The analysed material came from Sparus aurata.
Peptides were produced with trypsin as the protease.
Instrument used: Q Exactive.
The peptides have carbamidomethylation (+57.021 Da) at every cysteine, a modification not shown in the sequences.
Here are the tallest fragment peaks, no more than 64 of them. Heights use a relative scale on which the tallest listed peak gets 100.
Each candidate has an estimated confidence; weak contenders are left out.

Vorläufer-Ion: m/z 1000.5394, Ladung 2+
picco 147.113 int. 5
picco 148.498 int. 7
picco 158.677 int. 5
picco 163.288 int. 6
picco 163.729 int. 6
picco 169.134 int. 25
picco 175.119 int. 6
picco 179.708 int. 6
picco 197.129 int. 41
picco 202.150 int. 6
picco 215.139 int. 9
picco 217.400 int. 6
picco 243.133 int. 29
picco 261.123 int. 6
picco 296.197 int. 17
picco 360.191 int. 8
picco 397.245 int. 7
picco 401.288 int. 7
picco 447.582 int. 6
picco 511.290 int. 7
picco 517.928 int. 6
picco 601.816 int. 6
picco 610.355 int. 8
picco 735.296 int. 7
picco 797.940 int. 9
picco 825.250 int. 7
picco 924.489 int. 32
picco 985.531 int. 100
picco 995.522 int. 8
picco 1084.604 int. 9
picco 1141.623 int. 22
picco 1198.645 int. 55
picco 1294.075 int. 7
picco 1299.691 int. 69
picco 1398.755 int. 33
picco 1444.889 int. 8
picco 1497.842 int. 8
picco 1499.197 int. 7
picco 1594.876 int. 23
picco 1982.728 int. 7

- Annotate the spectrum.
  int PV-CO = 169.134, y1 = 175.119, int PV = 197.129, a2 = 215.139, b2 = 243.133, int YP = 261.123, int PVV = 296.197, int YPV = 360.191, int PVVT = 397.245, y3 = 401.288, int PVVTGG = 511.290, y15 2+ = 797.940, y8 = 985.531, y9 = 1084.604, y10 = 1141.623, y11 = 1198.645, y12 = 1299.691, y13 = 1398.755, y14 = 1497.842, y15 = 1594.876

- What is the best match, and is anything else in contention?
  ELYPVVTGGVPETQELLR
Posterior probability: 0.99
Next best: nothing close

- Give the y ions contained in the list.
  y1, y3, y8, y9, y10, y11, y12, y13, y14 and y15.